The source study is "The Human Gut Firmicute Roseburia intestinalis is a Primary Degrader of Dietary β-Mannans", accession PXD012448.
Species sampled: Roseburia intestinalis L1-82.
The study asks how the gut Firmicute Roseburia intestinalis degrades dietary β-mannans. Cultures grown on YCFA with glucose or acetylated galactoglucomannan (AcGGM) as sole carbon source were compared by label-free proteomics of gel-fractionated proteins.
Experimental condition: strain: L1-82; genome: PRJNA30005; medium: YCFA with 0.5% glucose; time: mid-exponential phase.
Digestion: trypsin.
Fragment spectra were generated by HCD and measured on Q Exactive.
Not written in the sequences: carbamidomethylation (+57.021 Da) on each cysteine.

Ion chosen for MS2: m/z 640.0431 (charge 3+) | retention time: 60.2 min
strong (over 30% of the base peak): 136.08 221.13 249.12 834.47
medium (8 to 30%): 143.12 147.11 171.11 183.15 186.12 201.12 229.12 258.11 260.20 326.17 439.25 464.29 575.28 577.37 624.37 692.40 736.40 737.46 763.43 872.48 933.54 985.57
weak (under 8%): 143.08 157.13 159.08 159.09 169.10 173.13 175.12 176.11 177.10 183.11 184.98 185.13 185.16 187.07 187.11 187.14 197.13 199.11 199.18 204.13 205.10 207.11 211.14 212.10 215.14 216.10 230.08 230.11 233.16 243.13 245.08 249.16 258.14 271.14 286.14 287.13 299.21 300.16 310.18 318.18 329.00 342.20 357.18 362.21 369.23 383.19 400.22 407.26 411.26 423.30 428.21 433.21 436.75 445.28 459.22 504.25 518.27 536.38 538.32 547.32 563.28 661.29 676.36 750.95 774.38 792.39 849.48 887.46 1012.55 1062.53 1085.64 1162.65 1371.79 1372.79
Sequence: TFLGKPLDLVAADLGFIK 99%
Backbone bonds with an ion: 13 of 17; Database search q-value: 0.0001; Neutral mass: 1917.107 Da; Order not shown by the fragments: T1-F2, G4-K5, P6-D8
What each peak is: {"a(2)": 221.13, "y(8)": 834.47, "b(2)": 249.12, "y(5)": 577.37, "y(7)": 763.43, "int. GK": 186.12, "int. PLD": 326.17, "b(9)": 985.57, "y(4)": 464.29, "b(8)": 872.48, "y(6)": 692.40, "y(1)": 147.11, "int. LD-CO": 201.12, "int. PLDL": 439.25, "int. LG": 171.11, "y(2)": 260.20, "int. AAD": 258.11, "y(9)": 933.54, "int. LG-CO": 143.12, "int. PL-CO": 183.15, "int. LD": 229.12, "y(13) isotope": 1372.79, "int. PL": 211.14, "int. GF-CO": 177.10, "int. FLG": 318.18, "y(13)": 1371.79, "int. LGK": 299.21, "b(5)": 547.32, "b(3)": 362.21, "y(3)": 407.26, "int. GF": 205.10, "int. DLGF": 433.21, "int. AA": 143.08, "int. DLG": 286.14, "int. AD-CO": 159.08, "int. AD": 187.07, "int. ADL": 300.16, "y(3) 2+": 204.13, "int. VAAD": 357.18, "int. LDL": 342.20, "b(8) 2+": 436.75, "int. PLDLV": 538.32}